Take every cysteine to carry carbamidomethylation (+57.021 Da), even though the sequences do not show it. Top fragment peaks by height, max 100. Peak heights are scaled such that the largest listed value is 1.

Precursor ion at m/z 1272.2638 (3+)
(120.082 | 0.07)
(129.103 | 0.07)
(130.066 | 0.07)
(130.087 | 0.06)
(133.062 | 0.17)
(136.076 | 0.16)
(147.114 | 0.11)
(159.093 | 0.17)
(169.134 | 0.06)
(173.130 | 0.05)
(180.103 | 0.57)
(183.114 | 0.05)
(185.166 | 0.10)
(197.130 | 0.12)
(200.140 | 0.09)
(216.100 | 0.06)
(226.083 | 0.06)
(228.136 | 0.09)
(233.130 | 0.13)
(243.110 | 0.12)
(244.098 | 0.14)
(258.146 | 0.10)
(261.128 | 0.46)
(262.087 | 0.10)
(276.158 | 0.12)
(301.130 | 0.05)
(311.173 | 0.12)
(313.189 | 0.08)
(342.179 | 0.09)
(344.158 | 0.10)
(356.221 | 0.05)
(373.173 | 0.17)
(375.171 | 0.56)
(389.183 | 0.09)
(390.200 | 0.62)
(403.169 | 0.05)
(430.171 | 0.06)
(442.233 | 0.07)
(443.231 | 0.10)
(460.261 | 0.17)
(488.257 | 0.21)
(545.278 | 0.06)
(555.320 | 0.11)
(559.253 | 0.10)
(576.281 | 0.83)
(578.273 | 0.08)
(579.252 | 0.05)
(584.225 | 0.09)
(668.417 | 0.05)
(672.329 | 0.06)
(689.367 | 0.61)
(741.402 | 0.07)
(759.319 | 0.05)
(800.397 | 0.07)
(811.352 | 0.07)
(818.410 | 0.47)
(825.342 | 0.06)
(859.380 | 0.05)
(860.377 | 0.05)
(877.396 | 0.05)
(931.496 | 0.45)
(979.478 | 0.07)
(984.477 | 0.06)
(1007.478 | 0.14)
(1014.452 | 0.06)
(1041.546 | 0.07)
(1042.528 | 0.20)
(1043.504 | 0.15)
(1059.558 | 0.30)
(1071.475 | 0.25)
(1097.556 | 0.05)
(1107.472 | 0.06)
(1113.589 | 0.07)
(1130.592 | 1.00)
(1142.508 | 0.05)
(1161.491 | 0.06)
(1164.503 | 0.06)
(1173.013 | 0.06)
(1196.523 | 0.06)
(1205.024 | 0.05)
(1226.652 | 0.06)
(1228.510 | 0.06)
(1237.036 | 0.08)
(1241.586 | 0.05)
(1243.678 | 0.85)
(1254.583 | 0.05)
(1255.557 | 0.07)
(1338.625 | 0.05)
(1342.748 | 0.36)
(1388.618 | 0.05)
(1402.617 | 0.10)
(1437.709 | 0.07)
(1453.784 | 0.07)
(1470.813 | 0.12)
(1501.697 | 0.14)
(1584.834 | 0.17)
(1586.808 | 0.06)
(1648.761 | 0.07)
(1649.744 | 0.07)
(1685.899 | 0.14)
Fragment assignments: y1 at 147.114, y2 at 276.158, y3 at 390.200, y4 at 576.281, y5 at 689.367, y6 at 818.410, y7 at 931.496, y8 at 1059.558, y9 at 1130.592, y10 at 1243.678, y11 at 1342.748, y12 at 1470.813, y13 at 1584.834, y14 at 1685.899, b2 at 261.128, b3 at 375.171, b4 at 488.257, b5 at 545.278, b8 at 877.396, b10 at 1071.475, b12 at 1255.557, b13 at 1402.617, b14 at 1501.697, b15 at 1648.761, b21²⁺ at 1173.013, b22²⁺ at 1237.036, y1-H2O at 129.103, y1-NH3 at 130.087, y2-H2O at 258.146, y2-NH3²⁺ at 130.066, y3-NH3 at 373.173, y4-NH3 at 559.253, y6-H2O at 800.397, y8-H2O at 1041.546, y8-NH3 at 1042.528, y10-NH3 at 1226.652, y12-NH3 at 1453.784, b2-CH4SO at 197.130, b3-CH4SO at 311.173, b7-NH3 at 759.319, b8-H2O at 859.380, b8-NH3 at 860.377, b10-CH4SO at 1007.478, b14-CH4SO at 1437.709, b20-NH3²⁺ at 1107.472, b21-NH3²⁺ at 1164.503, b22-NH3²⁺ at 1228.510, a2 at 233.130, a4 at 460.261, int. NL-CO at 200.140, int. TN at 216.100, int. NL at 228.136, int. NQ at 243.110, int. M[Oxidation]N at 262.087, int. WN at 301.130, int. IAQ at 313.189, int. NQV at 342.179, int. TNQ at 344.158, int. LEL at 356.221, int. AQLE at 442.233, int. TNQV at 443.231, F immonium at 120.082, W immonium at 159.093
Interpretation: LM[Oxidation]NLGCATGHPSFVM[Oxidation]SCSFTNQVIAQLELWNEK
ID confidence: very high
Not ruled out: none in contention
Modified residues: oxidation on M2 and oxidation on M15
Chemical formula: C165H256N44O52S4
Explained intensity: 78%
Backbone bonds with an ion: 24 of 32
Order not shown by the fragments: L1-M2, C6-T8, G9-H10, P11-S12, S16-F19

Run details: The sample was taken from Arabidopsis thaliana. Sample details: strain: Col-0; genotype: wild type; material: seedlings (cotyledons); treatment: lincomycin; time: 6 days after sowing; extract: soluble protein fraction. Protein cleavage by trypsin. Data were collected on Q Exactive.